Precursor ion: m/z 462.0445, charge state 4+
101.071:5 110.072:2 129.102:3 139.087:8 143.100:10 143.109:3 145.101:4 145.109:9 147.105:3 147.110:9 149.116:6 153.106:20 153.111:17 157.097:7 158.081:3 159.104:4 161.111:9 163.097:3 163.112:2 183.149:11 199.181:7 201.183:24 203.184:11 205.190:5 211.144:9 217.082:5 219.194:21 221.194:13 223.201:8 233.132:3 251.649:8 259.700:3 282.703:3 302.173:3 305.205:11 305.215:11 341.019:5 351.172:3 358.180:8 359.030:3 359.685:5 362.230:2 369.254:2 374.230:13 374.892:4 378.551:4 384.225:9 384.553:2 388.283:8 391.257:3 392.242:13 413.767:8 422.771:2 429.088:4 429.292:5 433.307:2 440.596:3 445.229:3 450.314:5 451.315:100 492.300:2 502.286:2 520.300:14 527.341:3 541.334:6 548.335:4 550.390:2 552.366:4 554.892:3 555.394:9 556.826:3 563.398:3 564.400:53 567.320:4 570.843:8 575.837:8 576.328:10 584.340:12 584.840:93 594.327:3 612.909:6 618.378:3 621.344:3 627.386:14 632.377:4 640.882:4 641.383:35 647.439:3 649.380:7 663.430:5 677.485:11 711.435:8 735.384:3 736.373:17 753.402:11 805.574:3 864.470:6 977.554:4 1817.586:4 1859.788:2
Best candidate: [iTRAQ8plex]-QSTDK[iTRAQ8plex]LLK[iTRAQ8plex] (0.70); alternatively [iTRAQ8plex]-SQTDK[iTRAQ8plex]LLK[iTRAQ8plex] (0.30)
Identified fragments for the leading candidate: Imm-Q 101.071, int. TD 217.082, y2(2+) 282.703, tag ion 305.215, y1-H2O 433.307, y1 451.315, a2 492.300, b2-H2O 502.286, b2 520.300, int. DK[iTRAQ8plex] 548.335, y4(2+) 555.394, y2 564.400, b5-H2O(2+) 575.837, b5-NH3(2+) 576.328, b5(2+) 584.840, y5(2+) 612.909, b3 621.344, b6-H2O(2+) 632.377, b6(2+) 641.383, int. TDK[iTRAQ8plex] 649.380, y6(2+) 663.430, y3 677.485, b4 736.373

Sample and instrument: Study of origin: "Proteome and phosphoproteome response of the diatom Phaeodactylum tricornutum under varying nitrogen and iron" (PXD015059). Organism: Phaeodactylum tricornutum. Recorded for this sample: material: cells; fraction: fraction 3. What were the spectra measured on? LTQ Orbitrap Velos.